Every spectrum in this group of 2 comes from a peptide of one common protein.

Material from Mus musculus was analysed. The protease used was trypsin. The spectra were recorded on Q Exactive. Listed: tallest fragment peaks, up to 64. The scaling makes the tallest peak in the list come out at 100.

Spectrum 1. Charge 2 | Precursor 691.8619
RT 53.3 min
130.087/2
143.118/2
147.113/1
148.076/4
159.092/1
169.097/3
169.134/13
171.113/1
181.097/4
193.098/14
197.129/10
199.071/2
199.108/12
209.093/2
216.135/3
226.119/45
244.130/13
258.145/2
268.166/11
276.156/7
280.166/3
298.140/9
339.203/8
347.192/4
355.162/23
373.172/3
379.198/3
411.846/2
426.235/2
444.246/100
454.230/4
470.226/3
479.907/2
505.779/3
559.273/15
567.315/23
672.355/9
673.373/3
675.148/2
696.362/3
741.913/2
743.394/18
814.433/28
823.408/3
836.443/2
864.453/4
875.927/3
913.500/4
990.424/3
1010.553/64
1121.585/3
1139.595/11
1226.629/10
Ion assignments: y1 +K (147.11), y2 +E (276.16), y3 +A (347.19), y4 +P (444.25), y5 +D (559.27), y6 +L (672.36), y7 +A (743.39), y8 +A (814.43), y9 +V (913.50), y10 +P (1010.55), y10++ (505.78), y11 +E (1139.60), y12 +S (1226.63), b2 +(cam)-VS (244.13), b3 +E (373.17), b4 +P (470.23), y1-NH3 (130.09), y2-H2O (258.15), y4-H2O (426.24), y11-H2O (1121.59), b2-H2O (226.12), b3-H2O (355.16), a2 (216.14), int. VA-CO (143.12), int. PA (169.10), int. PV-CO (169.13), int. VA (171.11), int. PV (197.13), int. PVA (268.17), int. PAE (298.14), int. PVAA (339.20), int. PVAALD (567.32)
Candidate sequences: {"(cam)-VSEPVAALDPAEK": "strong, 85%"}

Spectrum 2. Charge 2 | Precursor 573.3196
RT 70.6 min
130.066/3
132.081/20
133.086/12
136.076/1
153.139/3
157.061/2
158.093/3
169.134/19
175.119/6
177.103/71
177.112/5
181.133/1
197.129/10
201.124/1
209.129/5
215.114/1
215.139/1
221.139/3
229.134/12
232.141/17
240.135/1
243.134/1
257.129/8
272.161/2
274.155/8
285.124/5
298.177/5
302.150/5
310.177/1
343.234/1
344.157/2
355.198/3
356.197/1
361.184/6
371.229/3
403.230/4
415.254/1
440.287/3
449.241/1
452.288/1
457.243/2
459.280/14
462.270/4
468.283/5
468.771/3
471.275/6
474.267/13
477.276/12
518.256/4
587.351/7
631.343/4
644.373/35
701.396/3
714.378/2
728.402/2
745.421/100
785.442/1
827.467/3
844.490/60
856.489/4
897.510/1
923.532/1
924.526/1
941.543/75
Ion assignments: y1 +R (175.12), y2 +G (232.14), y3 +E (361.18), y4 +I (474.27), y5 +L (587.35), y6 +G (644.37), y7 +T (745.42), y8 +V (844.49), y9 +P (941.54), y9++ (471.28), b2 +(cam)-FP (302.15), y1-NH3 (158.09), y2-NH3 (215.11), y3-NH3 (344.16), y4-NH3 (457.24), y8-NH3 (827.47), y9-H2O (923.53), y9-H2O++ (462.27), a1 (177.10), a2 (274.16), int. PV-CO (169.13), int. PV (197.13), int. VT (201.12), int. IE-CO (215.14), int. IE (243.13), int. TGL (272.16), int. PVT (298.18), int. PVTG (355.20), int. VTGL (371.23), int. PVTGL (468.28)
Candidate sequences: {"(cam)-FPVTGLIEGR": "strong, 85%"}

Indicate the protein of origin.
Myomesin-1 (Myom1, Q62234).